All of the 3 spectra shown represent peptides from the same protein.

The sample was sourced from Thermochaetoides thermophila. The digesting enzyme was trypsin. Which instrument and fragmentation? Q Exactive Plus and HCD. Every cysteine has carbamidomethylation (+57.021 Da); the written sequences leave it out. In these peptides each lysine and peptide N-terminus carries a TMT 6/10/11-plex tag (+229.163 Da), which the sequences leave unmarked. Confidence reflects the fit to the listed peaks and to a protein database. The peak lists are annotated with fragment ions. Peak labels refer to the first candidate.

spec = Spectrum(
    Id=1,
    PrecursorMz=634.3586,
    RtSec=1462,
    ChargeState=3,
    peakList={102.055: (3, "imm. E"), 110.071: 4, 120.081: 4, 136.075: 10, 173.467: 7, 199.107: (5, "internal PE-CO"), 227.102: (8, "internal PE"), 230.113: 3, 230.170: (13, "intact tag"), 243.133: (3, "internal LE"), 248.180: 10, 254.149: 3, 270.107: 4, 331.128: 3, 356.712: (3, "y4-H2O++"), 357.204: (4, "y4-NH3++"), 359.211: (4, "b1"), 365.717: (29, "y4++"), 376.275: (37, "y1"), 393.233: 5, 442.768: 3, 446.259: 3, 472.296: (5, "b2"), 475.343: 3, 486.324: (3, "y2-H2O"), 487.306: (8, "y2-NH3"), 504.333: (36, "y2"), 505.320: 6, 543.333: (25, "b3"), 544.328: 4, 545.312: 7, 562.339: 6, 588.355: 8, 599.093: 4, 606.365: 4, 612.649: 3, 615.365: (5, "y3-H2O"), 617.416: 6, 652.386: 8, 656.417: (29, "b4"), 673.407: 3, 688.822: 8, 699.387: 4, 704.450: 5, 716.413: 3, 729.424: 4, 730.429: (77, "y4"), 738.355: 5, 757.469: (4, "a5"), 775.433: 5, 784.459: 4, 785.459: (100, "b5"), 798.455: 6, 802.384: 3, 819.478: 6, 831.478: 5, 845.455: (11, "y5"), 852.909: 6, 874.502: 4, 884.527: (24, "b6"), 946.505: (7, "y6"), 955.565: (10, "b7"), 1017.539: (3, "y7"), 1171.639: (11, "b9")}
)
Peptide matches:
  ELALEVATDPEQK, very high, 99%

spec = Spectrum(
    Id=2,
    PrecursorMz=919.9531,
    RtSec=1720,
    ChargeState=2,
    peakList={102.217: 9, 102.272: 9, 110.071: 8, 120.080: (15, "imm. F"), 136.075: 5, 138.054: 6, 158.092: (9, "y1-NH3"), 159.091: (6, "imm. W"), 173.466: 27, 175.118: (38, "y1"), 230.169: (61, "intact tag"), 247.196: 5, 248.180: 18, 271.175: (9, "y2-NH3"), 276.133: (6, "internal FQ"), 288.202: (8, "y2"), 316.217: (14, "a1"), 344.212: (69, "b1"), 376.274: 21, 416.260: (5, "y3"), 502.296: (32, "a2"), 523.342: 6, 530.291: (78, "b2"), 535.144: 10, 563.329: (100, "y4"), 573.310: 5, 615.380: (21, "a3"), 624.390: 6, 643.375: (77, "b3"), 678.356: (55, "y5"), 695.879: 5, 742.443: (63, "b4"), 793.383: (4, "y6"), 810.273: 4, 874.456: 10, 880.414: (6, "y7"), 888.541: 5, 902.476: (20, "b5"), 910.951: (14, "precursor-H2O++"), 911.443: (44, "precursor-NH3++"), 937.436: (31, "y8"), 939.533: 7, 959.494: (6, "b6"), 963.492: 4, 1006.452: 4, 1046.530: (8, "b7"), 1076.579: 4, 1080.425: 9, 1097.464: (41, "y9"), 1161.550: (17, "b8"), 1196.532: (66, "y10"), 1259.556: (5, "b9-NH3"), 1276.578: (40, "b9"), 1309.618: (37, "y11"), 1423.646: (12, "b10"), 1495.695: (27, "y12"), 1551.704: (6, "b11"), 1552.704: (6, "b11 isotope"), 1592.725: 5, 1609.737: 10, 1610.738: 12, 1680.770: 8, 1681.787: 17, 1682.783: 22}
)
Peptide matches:
  NWIVCGSDDFQIR, very high, 99%

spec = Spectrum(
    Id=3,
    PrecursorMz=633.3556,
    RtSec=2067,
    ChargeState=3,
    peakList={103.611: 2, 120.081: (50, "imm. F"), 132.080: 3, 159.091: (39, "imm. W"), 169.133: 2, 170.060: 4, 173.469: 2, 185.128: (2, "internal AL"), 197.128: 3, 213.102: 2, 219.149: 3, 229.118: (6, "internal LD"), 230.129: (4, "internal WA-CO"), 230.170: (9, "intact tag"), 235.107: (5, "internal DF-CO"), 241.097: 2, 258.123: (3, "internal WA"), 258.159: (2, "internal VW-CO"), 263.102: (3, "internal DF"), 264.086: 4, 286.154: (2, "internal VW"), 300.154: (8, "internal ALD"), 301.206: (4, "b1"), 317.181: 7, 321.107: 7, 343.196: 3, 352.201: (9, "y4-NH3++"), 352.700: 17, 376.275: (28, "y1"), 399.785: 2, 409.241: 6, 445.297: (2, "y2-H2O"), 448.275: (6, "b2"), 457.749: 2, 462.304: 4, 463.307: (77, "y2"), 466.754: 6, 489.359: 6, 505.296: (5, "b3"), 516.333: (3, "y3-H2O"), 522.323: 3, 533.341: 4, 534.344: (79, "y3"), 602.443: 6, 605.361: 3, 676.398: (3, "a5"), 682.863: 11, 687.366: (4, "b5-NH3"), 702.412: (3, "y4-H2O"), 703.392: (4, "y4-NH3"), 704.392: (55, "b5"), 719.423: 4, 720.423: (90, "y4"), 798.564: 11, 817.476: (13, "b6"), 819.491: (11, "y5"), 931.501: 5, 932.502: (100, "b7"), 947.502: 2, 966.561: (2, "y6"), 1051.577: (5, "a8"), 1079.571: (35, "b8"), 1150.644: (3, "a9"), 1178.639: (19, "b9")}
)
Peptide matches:
  AFGQALDFVWASK, very high, 99%

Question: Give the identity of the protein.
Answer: Coatomer subunit beta' (CTHT_0037490, G0S7Y9, Chaetomium thermophilum).

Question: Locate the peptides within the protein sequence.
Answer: NWIVCGSDDFQIR (68-80), AFGQALDFVWASK (384-396), ELALEVATDPEQK (631-643).

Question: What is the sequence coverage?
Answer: The peptides include 39 of the 833 residues of the protein (5%).